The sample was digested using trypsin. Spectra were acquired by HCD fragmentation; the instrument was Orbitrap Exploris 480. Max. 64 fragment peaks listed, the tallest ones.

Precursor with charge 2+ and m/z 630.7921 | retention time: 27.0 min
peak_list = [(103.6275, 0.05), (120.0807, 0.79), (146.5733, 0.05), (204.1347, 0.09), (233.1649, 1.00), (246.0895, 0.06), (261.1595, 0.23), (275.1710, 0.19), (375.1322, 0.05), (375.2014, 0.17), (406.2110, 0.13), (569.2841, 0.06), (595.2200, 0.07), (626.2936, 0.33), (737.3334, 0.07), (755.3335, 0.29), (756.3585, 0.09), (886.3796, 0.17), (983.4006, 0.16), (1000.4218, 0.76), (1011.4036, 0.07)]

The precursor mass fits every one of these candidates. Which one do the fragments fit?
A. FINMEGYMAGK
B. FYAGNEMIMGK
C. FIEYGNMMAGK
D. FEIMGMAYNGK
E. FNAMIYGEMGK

Answer: A
The number of matched b and y ions is 9 for A, 1 for B, 5 for C, 1 for D and 1 for E.

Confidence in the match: very strong
Labelled peaks: 120.0807 -> immonium F | 204.1347 -> y2 | 233.1649 -> a2 | 246.0895 -> int NM | 261.1595 -> b2 | 275.1710 -> y3 | 375.1322 -> int NME | 375.2014 -> b3 | 406.2110 -> y4 | 626.2936 -> y6 | 737.3334 -> y7-H2O | 755.3335 -> y7 | 886.3796 -> y8 | 983.4006 -> y9-NH3 | 1000.4218 -> y9